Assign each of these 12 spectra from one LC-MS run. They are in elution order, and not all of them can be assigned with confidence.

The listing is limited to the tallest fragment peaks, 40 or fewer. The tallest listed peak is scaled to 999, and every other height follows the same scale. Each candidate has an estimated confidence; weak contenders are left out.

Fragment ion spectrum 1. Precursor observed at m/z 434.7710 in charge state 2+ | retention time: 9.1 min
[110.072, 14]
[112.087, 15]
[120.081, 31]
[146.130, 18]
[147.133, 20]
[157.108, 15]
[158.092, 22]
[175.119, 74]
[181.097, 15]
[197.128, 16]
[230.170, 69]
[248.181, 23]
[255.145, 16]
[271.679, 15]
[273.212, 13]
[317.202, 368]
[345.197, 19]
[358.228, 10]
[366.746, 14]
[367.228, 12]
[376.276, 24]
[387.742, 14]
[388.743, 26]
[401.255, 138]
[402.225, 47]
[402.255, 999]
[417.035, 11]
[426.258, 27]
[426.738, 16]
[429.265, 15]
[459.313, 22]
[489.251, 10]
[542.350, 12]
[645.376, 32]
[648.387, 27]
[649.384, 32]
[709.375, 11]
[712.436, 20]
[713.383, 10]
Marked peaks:
immonium R-17 112.087
y1-18 157.108
y1-17 158.092
y1 175.119
p-17^2 426.258
y6 712.436
Peptide call: RPVEVLR
Match probability: 40%

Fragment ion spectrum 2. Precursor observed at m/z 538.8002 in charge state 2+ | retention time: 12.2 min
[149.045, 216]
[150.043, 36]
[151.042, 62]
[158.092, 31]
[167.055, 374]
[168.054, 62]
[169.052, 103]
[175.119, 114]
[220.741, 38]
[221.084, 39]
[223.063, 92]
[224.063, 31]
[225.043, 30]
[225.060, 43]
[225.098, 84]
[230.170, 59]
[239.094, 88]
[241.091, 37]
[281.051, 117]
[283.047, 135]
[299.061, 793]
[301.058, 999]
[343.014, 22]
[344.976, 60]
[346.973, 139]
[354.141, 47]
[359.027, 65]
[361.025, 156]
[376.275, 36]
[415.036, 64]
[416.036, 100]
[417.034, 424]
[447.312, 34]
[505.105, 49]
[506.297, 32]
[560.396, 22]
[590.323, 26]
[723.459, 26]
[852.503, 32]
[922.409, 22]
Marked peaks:
b2 225.098
whole tag 230.170
b3 354.141
y1 376.275
y2 447.312
y3 560.396
y4 723.459
y5 852.503
Peptide call: SHEYLAK(tmt)
Match probability: 80%

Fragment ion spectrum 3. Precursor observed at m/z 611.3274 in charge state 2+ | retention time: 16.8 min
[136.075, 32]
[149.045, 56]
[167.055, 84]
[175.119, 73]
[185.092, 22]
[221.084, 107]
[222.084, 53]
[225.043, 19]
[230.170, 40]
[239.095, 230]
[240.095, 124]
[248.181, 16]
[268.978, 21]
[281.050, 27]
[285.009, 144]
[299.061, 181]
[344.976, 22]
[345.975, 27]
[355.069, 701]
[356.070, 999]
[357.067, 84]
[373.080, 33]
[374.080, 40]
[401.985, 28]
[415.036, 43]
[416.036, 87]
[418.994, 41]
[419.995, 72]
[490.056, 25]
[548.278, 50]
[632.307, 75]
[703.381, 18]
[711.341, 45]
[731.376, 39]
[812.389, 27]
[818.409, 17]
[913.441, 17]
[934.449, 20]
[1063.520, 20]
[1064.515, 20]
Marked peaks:
y1 175.119
whole tag 230.170
b3 548.278
b7 934.449
Peptide call: (tmt)-TGC(cam)SEAVLR
Match probability: 50%

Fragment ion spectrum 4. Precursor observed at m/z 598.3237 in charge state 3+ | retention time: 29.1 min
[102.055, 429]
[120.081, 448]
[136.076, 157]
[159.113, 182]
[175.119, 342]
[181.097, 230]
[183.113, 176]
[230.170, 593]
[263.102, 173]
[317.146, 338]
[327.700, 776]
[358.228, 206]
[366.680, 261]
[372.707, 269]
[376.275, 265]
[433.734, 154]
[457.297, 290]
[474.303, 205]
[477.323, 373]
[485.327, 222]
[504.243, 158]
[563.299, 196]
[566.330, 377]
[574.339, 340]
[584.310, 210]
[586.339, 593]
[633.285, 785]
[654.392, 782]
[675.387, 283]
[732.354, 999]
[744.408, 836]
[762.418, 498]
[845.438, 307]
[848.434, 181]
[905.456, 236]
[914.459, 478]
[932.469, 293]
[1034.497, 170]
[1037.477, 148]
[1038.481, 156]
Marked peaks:
immonium E 102.055
whole tag 230.170
y5-18^2 372.707
y1 376.275
y2 477.323
b2 504.243
y3 574.339
b3 633.285
y4 675.387
b4 732.354
y5-18 744.408
y5 762.418
b5 845.438
b6-18 914.459
b6 932.469
Peptide call: (tmt)-NC(cam)EVLSVSTD(-h2o)TK(tmt)
Match probability: 75%
Other contenders: (tmt)-NC(cam)EVLSVST(-h2o)DTK(tmt) [15%]

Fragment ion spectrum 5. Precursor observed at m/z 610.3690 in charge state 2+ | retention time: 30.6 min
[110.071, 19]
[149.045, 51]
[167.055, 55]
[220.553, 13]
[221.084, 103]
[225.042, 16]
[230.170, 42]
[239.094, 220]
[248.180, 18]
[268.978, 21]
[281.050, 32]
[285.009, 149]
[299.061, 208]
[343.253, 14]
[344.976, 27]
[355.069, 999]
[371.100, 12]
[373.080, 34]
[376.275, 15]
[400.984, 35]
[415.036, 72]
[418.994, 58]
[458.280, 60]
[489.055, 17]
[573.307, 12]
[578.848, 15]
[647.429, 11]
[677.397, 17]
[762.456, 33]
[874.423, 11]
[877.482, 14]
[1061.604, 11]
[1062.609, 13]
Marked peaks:
whole tag 230.170
b1 343.253
y1 376.275
b2 458.280
b3 573.307
y4 647.429
y5 762.456
y6 877.482
Peptide call: (tmt)-LN(deam)DLTGK(tmt)
Match probability: 65%

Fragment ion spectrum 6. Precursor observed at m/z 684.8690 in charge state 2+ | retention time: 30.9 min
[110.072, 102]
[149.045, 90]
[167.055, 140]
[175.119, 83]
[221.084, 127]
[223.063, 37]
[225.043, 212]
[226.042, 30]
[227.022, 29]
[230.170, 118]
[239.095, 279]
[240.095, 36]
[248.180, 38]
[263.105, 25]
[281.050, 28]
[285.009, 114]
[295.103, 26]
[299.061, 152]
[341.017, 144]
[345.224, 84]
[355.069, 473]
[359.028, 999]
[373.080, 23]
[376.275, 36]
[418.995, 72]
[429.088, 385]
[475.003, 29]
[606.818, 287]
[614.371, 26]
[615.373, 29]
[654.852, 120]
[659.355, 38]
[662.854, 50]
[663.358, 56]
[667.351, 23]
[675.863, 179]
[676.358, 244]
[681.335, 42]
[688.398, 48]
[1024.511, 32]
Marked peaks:
y1 175.119
whole tag 230.170
y3 345.224
p-18^2 675.863
p-17^2 676.358
b4 681.335
y6 688.398
b7 1024.511
Peptide call: (tmt)-SLNDTIEIGR + a sodium ion in place of a proton (+21.982 Da) (site open)
Match probability: 35%

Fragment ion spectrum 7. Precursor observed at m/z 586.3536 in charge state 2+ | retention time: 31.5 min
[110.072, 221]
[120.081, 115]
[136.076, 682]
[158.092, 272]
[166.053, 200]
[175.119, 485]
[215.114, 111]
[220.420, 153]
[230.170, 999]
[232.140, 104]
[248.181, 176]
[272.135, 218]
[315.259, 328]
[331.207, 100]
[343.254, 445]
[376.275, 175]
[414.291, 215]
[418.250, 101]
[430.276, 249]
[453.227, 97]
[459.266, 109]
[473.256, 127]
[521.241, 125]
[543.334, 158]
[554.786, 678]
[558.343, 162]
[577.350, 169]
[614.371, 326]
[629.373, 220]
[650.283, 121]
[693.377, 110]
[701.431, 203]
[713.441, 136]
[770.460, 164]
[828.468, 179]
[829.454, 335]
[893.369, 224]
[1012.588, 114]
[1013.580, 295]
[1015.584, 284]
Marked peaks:
y1-17 158.092
y1 175.119
y2-17 215.114
whole tag 230.170
y2 232.140
y3-17 272.135
a1 315.259
b1 343.254
b2 414.291
y5 459.266
b3 543.334
p-18^2 577.350
b4 614.371
y7 629.373
b5 713.441
b6 770.460
y9 829.454
Peptide call: (tmt)-IAQ(deam)AVGLGGR
Match probability: 99%
Mods: a TMT 6/10/11-plex tag on the N-terminus and deamidation on Q3
Mass error: +0.2 ppm
Order not shown by the fragments: L7-G8

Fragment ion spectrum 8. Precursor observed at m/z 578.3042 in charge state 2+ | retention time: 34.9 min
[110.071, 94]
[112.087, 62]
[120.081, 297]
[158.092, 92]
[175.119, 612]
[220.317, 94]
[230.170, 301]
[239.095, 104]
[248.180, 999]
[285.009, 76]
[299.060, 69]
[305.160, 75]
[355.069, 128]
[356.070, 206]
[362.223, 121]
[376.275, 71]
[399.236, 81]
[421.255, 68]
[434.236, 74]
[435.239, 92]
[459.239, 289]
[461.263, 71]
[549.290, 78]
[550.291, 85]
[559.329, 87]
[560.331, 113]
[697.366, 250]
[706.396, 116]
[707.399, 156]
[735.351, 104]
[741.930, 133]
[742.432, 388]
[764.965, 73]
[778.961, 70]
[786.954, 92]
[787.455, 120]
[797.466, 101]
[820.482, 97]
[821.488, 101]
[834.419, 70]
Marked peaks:
immonium R-17 112.087
immonium F 120.081
y1-17 158.092
y1 175.119
whole tag 230.170
y2-17 305.160
y3 421.255
b2 459.239
y5 697.366
b4 735.351
b5 834.419
Peptide call: (tmt)-NN(deam)FEVFR
Match probability: 90%
Other contenders: (tmt)-N(deam)NFEVFR [10%]
Mods: a TMT 6/10/11-plex tag on the N-terminus and deamidation on N2
Mass error: +1.3 ppm
Order not shown by the fragments: N1-N2, F3-E4

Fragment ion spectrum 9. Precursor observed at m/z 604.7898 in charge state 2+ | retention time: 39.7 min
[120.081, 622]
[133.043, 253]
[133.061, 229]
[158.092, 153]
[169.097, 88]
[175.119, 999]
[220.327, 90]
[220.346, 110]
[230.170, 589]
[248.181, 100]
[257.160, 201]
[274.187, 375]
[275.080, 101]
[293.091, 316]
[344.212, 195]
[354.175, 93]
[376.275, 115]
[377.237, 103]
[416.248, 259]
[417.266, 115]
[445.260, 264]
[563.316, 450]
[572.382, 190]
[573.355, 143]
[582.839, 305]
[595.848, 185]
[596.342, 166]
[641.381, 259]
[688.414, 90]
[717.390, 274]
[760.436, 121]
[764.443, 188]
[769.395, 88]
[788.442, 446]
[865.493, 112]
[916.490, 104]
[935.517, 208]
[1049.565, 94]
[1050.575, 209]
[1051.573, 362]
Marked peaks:
immonium F 120.081
immonium C(cam) 133.043
y1 133.061
whole tag 230.170
y2-18 275.080
y2 293.091
internal-PGAQ 354.175
b1 416.248
b2 563.316
b4 717.390
b6 916.490
Peptide call: (tmt)-WFPGAQC(cam)N
Match probability: 99%
Mods: a TMT 6/10/11-plex tag on the N-terminus and carbamidomethylation on C7
Mass error: +0.3 ppm
Order not shown by the fragments: P3-G4, A5-Q6

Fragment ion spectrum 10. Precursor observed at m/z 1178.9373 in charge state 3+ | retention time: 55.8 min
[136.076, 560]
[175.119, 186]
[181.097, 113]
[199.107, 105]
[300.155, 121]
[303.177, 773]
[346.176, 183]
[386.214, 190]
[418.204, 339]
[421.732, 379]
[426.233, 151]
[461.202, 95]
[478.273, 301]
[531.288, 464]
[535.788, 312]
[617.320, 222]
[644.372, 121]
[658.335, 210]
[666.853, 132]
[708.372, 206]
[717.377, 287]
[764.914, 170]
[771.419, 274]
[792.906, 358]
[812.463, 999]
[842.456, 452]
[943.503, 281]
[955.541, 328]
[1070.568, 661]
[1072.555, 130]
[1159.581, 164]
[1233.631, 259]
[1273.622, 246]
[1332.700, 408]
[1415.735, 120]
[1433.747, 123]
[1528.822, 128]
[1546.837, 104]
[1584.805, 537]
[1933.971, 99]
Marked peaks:
immonium Y 136.076
y1 175.119
internal-DLA 300.155
y3 303.177
y4 418.204
y5 531.288
y6 644.372
b4 658.335
b5 771.419
y8 812.463
b6 842.456
y9 943.503
b7 955.541
b8 1070.568
y10 1072.555
y11 1159.581
b9 1233.631
y12 1273.622
b10 1332.700
b11-18 1415.735
b11 1433.747
b12-18 1528.822
b12 1546.837
b17 1933.971
Peptide call: (tmt)-ANQDLALDYVTLGGSGEP(ox)TLNSEMPAIIDGAR as its M+1 isotope
Match probability: 90%
Mods: a TMT 6/10/11-plex tag on the N-terminus and oxidation on P18
Order not shown by the fragments: A1-D4, G13-E17, P18-L20, P25-A26, G30-A31

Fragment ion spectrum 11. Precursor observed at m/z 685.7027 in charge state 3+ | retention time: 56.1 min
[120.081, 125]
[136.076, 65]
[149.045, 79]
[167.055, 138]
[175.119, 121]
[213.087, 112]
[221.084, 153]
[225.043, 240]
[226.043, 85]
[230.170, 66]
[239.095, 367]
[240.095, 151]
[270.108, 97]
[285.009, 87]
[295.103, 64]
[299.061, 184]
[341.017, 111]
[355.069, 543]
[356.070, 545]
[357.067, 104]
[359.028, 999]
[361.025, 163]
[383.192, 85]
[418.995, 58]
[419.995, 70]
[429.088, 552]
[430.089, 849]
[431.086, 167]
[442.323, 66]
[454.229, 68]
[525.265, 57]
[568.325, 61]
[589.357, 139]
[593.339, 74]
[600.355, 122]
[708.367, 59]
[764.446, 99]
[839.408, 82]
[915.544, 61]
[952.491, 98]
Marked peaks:
immonium Y 136.076
y1 175.119
whole tag 230.170
b2 442.323
b3 589.357
y5 593.339
y6 708.367
y7 839.408
y8 952.491
Peptide call: (tmt)-VIM(ox)PDSTILMDYALAR as its M+1 isotope
Match probability: 90%
Mods: a TMT 6/10/11-plex tag on the N-terminus and oxidation on M3
Order not shown by the fragments: V1-I2, P4-I8, Y12-A15

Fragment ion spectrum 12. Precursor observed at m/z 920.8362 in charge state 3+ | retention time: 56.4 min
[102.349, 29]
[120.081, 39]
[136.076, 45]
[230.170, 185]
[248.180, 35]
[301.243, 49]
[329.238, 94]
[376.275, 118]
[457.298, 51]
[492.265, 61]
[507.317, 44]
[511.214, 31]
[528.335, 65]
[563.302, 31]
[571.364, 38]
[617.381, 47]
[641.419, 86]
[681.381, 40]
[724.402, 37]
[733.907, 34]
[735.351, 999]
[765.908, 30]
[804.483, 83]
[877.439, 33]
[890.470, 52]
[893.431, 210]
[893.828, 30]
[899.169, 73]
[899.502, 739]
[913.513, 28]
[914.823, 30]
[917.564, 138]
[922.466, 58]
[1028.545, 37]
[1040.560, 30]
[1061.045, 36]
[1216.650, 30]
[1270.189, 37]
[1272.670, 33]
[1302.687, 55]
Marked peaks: no ion series assigned
Peptide call: not identified

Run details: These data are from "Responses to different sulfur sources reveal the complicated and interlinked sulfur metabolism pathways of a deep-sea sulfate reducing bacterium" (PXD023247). The sample was taken from Oceanidesulfovibrio marinus. The sample: run type: fraction series; strain: CS1; material: cells. Proteins were subjected to digestion with trypsin. Instrument and fragmentation method: Q Exactive Plus, HCD.